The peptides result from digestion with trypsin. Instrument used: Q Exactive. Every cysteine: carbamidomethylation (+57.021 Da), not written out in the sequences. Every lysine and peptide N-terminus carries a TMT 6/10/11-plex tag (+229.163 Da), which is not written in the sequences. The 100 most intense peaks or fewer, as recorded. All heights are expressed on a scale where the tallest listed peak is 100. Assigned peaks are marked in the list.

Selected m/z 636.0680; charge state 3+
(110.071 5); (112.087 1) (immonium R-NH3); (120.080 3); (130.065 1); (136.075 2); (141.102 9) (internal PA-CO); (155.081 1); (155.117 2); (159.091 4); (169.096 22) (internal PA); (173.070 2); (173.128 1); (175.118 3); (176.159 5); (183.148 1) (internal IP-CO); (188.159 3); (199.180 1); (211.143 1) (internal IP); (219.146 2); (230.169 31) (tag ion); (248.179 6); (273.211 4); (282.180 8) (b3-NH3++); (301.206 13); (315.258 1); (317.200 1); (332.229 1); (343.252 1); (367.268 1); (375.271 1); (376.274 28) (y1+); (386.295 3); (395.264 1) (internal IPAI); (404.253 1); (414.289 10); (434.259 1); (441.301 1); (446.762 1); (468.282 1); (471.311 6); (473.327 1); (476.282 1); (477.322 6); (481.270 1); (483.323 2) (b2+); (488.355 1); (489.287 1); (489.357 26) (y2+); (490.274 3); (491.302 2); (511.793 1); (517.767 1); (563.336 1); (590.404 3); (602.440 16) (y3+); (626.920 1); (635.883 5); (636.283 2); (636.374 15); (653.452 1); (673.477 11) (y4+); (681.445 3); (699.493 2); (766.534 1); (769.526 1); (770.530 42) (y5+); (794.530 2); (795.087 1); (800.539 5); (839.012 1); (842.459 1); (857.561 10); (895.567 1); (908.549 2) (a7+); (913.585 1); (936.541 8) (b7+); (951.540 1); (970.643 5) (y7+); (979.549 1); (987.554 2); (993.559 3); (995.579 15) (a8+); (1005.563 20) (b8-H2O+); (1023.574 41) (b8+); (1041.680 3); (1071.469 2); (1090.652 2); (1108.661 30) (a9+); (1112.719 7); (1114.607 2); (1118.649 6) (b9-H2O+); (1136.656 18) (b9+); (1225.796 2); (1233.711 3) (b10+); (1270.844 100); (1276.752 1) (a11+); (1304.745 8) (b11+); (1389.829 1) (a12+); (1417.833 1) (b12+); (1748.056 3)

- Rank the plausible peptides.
  PRPPSATSIPAILK 99%

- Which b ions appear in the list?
  b2, b7, b8, b9, b10, b11 and b12.

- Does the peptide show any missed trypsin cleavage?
  No site was missed.

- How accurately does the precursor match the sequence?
  The m/z calculates to 636.0678, so the error is +0.2 ppm.

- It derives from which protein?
  Pre-mRNA-processing factor 19 (NEMVEDRAFT_v1g199033, A7RLW2), residues 63 to 76.